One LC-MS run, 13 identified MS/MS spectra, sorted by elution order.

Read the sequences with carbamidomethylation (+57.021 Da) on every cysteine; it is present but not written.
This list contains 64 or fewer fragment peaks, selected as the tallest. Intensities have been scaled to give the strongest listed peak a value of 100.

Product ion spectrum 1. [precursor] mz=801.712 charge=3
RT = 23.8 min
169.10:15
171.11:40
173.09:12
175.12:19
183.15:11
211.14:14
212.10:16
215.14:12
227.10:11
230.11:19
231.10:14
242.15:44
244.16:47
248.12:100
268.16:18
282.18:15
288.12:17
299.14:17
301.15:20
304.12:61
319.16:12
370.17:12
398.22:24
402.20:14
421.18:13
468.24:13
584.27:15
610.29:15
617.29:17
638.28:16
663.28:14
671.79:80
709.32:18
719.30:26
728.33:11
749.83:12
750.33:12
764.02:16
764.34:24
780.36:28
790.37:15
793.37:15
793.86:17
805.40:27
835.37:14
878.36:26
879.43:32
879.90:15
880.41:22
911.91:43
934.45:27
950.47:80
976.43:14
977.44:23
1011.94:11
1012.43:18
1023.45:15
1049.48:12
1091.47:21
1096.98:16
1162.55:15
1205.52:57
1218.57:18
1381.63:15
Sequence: LPAVAEPEAESM[+15.9949]EVEGQEDKTK (highly likely, 90%)
Marked peaks:
a2	183.15
b2	211.14
b3	282.18
y7	805.40
y16-CH4SO++	879.90
y16++	911.91
y8	934.45
y17++	976.43
y18++	1011.94
y18++ isotope	1012.43
y20++	1096.98
y10	1162.55

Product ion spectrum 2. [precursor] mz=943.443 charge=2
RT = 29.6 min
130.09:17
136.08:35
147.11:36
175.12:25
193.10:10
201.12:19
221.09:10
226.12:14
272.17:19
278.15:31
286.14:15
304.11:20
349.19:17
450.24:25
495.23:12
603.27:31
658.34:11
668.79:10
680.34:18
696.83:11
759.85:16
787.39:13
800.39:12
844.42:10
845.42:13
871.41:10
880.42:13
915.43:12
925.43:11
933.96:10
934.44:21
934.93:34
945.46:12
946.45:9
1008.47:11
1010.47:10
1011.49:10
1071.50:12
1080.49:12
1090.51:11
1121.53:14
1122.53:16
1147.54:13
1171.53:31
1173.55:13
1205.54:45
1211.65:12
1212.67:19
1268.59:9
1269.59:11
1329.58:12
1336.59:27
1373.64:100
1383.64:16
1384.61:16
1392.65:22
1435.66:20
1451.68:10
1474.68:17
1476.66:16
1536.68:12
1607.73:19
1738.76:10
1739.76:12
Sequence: AGPWTPECTVESPEAVR (highly likely, 90%)
Marked peaks:
y1	175.12
b3	226.12
b5-H2O	495.23
y6	658.34
y7	787.39
p-H2O++	934.44
p-NH3++	934.93
y10	1147.54
y12	1373.64
y13	1474.68
Probably co-isolated: IAEQAERYEDMVTAMK (2+, m/z 942.95): y1 147.11, y2 278.15, y3 349.19, y4 450.24, y6 680.34, b10 1205.54, b11 1336.59, b12 1435.66, b14 1607.73

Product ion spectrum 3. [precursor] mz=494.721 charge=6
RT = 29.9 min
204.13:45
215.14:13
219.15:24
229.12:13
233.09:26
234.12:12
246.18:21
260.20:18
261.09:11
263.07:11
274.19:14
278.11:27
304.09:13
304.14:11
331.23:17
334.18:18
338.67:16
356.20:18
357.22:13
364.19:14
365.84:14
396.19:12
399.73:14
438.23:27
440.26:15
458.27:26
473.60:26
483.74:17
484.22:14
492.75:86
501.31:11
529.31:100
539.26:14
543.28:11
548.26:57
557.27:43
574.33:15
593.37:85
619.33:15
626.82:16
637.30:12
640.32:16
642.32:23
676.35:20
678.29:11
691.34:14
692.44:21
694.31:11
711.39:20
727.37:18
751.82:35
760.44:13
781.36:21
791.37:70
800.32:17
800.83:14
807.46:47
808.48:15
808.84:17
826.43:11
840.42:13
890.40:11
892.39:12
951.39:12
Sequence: YNFEQFHFHWGGNDAEGSEHRVDGK (highly likely, 90%)
Marked peaks:
y2	204.13
b2-NH3	261.09
b2	278.11
y6++	356.20
y9-H2O++	483.74
y9++	492.75
y10-H2O++	548.26
y10++	557.27
y5	574.33
y6	711.39

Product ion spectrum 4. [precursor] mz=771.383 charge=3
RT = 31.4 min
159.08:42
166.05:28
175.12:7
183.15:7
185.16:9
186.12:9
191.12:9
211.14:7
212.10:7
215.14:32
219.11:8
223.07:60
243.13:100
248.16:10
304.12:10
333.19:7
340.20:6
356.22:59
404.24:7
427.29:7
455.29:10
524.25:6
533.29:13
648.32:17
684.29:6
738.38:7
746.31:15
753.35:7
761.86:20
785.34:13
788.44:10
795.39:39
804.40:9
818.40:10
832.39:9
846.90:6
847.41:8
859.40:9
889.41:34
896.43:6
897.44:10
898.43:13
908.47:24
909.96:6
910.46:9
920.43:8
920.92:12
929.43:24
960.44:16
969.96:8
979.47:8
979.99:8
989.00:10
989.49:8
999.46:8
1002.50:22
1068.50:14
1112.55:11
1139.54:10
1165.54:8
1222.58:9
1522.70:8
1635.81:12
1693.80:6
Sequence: GKPIYSINEGNACLFDEGVTK (highly likely, 90%)
Marked peaks:
b2	186.12
y2	248.16
y4	404.24
y5	533.29
y6	648.32
y7	795.39
y8	908.47
y9	1068.50
y10	1139.54

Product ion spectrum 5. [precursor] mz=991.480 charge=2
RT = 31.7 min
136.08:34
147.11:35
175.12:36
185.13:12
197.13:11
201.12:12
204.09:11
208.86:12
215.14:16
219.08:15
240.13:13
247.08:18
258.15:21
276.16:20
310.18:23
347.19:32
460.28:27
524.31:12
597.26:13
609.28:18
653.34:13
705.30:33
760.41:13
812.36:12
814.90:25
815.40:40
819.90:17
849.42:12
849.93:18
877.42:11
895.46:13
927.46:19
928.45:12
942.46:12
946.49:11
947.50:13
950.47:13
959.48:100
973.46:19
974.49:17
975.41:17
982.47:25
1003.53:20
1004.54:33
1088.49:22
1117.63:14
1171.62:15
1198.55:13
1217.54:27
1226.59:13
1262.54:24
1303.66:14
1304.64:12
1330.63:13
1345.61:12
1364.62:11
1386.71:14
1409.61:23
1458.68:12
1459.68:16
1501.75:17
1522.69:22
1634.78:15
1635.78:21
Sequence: [+42.0106]-ASGTVDREM[+15.9949]EQFILAEK (highly likely, 90%)
Marked peaks:
y1	147.11
y2-H2O	258.15
y2	276.16
y3	347.19
y4	460.28
b12++	705.30
p-CH4SO++	959.48
p-H2O++	982.47
b11	1262.54
b12-CH4SO	1345.61
b12	1409.61
b13	1522.69
b14	1635.78
Probably co-isolated: VGSTHDSQYIEIETLYK (2+, m/z 991.99): y2 310.18, y4 524.31, b6 597.26, b8 812.36, y9 1171.62, b11 1217.54, b12 1330.63, y11 1386.71, b13 1459.68, y12 1501.75

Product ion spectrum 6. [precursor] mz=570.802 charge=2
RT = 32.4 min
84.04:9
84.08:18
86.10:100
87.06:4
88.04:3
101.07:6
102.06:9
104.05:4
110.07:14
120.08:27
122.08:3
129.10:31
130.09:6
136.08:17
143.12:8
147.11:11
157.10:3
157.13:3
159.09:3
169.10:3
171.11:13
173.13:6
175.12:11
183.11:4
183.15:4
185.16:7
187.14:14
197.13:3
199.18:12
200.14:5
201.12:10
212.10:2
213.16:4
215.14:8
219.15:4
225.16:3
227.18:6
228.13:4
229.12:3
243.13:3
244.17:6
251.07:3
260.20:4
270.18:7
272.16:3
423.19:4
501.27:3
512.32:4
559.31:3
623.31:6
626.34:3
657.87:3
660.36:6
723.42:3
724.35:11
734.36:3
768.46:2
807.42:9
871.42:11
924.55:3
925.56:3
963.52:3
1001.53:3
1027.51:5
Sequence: LGVFTSLM[+15.9949]EK (almost certain, 99%)
Marked peaks:
E-H2O immonium	84.04
K-NH3 immonium	84.08
L/I immonium	86.10
E immonium	102.06
M immonium	104.05
F immonium	120.08
y1-H2O	129.10
y1-NH3	130.09
a2	143.12
y1	147.11
int. GV	157.10
b2	171.11
int. SL-CO	173.13
int. SL-H2O	183.11
int. SL	201.12
b3	270.18
y3	423.19
y5	623.31
y6-CH4SO	660.36
y6	724.35
y7-CH4SO	807.42
y7	871.42
y9-CH4SO	963.52
y9	1027.51

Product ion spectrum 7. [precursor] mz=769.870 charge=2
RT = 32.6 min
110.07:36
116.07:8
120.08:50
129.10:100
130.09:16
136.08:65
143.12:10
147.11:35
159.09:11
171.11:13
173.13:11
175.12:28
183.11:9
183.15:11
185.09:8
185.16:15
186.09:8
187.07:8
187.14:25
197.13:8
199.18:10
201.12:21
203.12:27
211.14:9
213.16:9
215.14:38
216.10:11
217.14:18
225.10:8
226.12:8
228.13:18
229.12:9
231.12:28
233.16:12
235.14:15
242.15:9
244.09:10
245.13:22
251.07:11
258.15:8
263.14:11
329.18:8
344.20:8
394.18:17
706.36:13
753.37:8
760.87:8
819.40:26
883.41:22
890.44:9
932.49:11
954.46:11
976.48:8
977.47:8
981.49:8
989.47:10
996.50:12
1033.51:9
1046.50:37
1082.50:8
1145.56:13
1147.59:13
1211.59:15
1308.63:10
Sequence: MVYVGGLAEEVDEK (highly likely, 90%)
Marked peaks:
y1-H2O	129.10
y1-NH3	130.09
Y immonium	136.08
y1	147.11
a2	203.12
int. GGL	228.13
b2	231.12
int. GLA	242.15
y2-H2O	258.15
b3	394.18
p-H2O++	760.87
y9	989.47
y10	1046.50
y11	1145.56
y12	1308.63

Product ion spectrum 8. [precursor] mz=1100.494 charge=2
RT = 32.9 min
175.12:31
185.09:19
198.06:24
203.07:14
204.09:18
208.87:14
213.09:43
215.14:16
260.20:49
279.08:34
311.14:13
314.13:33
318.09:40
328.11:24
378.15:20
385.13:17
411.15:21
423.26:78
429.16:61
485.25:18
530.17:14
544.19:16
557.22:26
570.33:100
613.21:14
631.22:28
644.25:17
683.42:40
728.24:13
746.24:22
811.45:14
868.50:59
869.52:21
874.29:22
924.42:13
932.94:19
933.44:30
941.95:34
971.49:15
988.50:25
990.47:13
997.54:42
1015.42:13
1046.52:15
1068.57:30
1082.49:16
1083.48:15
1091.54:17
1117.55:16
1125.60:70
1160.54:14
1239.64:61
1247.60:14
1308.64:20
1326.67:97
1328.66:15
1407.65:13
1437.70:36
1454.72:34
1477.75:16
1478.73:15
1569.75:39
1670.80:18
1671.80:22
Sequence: SDDPDTDQSNGAEGQIFYLK (highly likely, 90%)
Marked peaks:
int. DP-CO	185.09
b2	203.07
int. DP	213.09
y2	260.20
int. FY	311.14
int. PDT	314.13
b3	318.09
int. DDP	328.11
y3	423.26
int. DPDT	429.16
b5	530.17
int. PDTDQ	557.22
y4	570.33
b6-H2O	613.21
b6	631.22
int. PDTDQS	644.25
y5	683.42
b7-H2O	728.24
b7	746.24
y7	868.50
y17-H2O++	932.94
y17-NH3++	933.44
y17++	941.95
y8	997.54
y9	1068.57
y10	1125.60
y11	1239.64
y12-H2O	1308.64
y12	1326.67
y13-NH3	1437.70
y13	1454.72
y14	1569.75
y15	1670.80
y15 isotope	1671.80

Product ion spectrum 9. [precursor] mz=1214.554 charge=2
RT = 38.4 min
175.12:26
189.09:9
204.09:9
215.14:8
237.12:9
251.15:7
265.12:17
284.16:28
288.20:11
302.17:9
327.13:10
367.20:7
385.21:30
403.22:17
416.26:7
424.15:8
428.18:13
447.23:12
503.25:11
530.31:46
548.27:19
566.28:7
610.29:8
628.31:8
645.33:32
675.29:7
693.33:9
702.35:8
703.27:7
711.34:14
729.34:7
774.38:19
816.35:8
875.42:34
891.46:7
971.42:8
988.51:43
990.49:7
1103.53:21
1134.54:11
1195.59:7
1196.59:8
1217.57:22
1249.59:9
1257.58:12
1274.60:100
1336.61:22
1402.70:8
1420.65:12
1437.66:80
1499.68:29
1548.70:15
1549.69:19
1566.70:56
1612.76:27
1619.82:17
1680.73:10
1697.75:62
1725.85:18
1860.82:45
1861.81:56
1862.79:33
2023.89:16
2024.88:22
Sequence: ACGADEVILYSDQDFVQEVNR (highly likely, 90%)
Marked peaks:
y1	175.12
y5-NH3	628.31
y5	645.33
b7	703.27
b8	816.35
y7	891.46
y9	1134.54
y10	1249.59
y11	1336.61
y12	1499.68
y13	1612.76
y14	1725.85
b18-NH3	2023.89
b18-NH3 isotope	2024.88

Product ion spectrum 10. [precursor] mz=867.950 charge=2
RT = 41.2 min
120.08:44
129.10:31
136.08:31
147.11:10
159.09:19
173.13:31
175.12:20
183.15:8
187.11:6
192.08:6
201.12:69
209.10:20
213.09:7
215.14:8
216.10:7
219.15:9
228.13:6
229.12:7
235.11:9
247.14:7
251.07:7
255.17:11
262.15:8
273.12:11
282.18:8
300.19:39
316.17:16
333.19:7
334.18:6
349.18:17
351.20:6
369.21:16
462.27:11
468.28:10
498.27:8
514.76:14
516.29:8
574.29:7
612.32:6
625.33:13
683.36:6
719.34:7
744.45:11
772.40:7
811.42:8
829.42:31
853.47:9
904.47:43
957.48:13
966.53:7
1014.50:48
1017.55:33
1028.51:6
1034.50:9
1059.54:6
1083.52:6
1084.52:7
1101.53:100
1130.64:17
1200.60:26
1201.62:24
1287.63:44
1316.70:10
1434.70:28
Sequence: SLVFSVSGQGFYLSSR via the M+1 peak (highly likely, 90%)
Marked peaks:
F immonium	120.08
Y immonium	136.08
a2	173.13
y1	175.12
int. SV	187.11
b2	201.12
int. VF-CO	219.15
int. FS	235.11
int. VF	247.14
y2	262.15
int. SGQ	273.12
b3-H2O	282.18
b3	300.19
int. VFS-H2O	316.17
int. VFS	334.18
y3	349.18
y4	462.27
b5-H2O	516.29
y5	625.33
y6	772.40
y7	829.42
y8	957.48
y9	1014.50
y10-H2O	1083.52
y10-H2O isotope	1084.52
y10	1101.53
y11	1200.60
y12	1287.63
y13	1434.70

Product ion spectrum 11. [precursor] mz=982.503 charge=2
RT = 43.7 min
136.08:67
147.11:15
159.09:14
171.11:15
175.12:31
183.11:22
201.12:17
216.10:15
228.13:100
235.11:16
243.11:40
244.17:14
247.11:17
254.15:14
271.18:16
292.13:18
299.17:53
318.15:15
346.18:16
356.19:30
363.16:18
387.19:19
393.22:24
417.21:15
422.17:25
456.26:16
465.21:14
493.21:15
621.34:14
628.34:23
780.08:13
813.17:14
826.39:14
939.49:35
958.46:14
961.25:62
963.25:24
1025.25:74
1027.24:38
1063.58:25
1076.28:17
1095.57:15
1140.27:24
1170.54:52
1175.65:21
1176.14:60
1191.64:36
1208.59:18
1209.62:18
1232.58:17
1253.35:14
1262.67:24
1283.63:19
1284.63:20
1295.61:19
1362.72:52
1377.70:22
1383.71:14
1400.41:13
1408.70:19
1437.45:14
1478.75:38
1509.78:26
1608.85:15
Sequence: ASIDVTDAGASELIFEGIR (highly likely, 90%)
Marked peaks:
y1	175.12
a3	244.17
b3-H2O	254.15
y2-NH3	271.18
b4	387.19
y4-H2O	456.26
y5	621.34
y9	1063.58
y11	1191.64
y12	1262.67
y13	1377.70
y14	1478.75

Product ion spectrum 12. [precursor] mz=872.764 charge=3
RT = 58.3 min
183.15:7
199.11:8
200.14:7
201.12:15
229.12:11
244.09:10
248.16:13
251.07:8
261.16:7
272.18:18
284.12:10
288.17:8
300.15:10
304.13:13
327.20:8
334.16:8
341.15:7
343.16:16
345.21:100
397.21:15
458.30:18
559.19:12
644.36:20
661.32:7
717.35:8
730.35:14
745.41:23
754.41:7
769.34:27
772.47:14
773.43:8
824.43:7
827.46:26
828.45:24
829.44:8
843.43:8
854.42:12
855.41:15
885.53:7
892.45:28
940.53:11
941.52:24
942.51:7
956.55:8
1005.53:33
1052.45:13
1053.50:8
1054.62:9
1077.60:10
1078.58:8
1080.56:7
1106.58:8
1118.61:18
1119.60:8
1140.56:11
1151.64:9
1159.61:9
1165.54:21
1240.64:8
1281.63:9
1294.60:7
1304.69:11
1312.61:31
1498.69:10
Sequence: ADGGEEPLPEGIFWLLM[+15.9949]TGEIPTK (almost certain, 99%)
Marked peaks:
int. PT	199.11
b3	244.09
y2	248.16
int. PEG	284.12
int. EGI	300.15
y3-H2O	327.20
int. FW	334.16
y3	345.21
int. LPEG	397.21
y4	458.30
y6	644.36
y7	745.41
b8	769.34
y8	892.45
y9	1005.53
b11	1052.45
y10-CH4SO	1054.62
y10	1118.61
b12	1165.54
b13-H2O	1294.60
y11	1304.69
b13	1312.61
b14	1498.69

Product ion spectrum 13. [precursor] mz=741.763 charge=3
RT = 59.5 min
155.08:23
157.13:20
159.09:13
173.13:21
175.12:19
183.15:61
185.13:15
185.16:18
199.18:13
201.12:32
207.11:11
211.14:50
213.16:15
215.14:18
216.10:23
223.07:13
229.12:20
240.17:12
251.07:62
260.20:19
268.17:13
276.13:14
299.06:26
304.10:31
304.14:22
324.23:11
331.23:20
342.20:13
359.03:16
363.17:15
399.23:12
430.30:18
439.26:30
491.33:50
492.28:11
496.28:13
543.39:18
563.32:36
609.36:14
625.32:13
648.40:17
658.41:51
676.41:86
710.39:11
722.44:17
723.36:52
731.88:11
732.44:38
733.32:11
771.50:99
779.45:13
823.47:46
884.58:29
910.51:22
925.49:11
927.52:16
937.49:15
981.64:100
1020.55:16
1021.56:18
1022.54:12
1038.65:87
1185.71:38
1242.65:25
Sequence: KSLYAIFSQFGPILDIVALK (almost certain, 99%)
Marked peaks:
int. GP	155.08
int. AI-CO	157.13
int. SL-CO	173.13
int. PI-CO	183.15
int. AI	185.13
int. IV-CO	185.16
int. SL	201.12
int. PI	211.14
int. IV	213.16
int. SQ	216.10
int. LD	229.12
y2	260.20
int. GPI	268.17
int. QF	276.13
int. PIL	324.23
y3	331.23
int. ILD	342.20
int. FSQ	363.17
int. DIVA	399.23
y4	430.30
int. PILD	439.26
y9++	491.33
b4	492.28
y5	543.39
b5	563.32
y12-H2O++	648.40
y6	658.41
b6	676.41
y7	771.50
b7	823.47
y8	884.58
b8	910.51
y9	981.64
b9-H2O	1020.55
b9-H2O isotope	1021.56
y10	1038.65
y11	1185.71
b11	1242.65

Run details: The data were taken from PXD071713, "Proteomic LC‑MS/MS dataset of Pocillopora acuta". The sample under study is from Pocillopora acuta. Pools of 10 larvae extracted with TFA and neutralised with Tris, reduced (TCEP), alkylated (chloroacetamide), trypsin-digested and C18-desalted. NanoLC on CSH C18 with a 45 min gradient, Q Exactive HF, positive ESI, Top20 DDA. Recorded for this sample: material: whole larvae (pool of 10); time: stage 4 settler. The protease used was trypsin. For these measurements the instrument was Q Exactive HF and fragmentation was done by HCD.